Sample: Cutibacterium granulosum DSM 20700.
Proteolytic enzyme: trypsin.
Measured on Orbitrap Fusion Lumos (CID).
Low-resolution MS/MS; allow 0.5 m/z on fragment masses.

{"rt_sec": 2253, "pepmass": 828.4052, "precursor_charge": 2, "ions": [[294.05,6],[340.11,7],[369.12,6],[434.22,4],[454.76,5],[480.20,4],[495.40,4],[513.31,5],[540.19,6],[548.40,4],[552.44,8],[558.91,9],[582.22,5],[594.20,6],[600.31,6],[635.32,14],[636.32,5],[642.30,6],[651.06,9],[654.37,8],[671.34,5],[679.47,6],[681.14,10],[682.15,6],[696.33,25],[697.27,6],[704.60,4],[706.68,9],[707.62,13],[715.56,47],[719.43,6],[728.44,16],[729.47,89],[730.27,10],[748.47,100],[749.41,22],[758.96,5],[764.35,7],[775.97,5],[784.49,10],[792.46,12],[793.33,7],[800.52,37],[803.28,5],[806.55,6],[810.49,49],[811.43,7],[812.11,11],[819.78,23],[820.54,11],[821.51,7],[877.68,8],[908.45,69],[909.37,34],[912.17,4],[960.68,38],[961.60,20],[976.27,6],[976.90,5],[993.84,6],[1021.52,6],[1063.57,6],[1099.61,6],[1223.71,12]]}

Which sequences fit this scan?
[Gln->pyro-Glu]-QDIAERPDLSNTTGR
How sure: firm
Other candidates: none close

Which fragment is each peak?
mz,ion
340.11,b3
434.22,y4
540.19,b5
548.40,y5
558.91,y10++
635.32,y6
636.32,y6 13C
679.47,b6-NH3
696.33,b6
697.27,b6 13C
715.56,y13++
748.47,y7
749.41,y7 13C
908.45,b8
909.37,b8 13C
960.68,y9
961.60,y9 13C
1021.52,b9
1099.61,y10-NH3

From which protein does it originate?
dihydrouracil dehydrogenase (NAD(+)) (H641_03827, U1GK06), residues 20 to 34 (other genes whose proteins hold it: 1).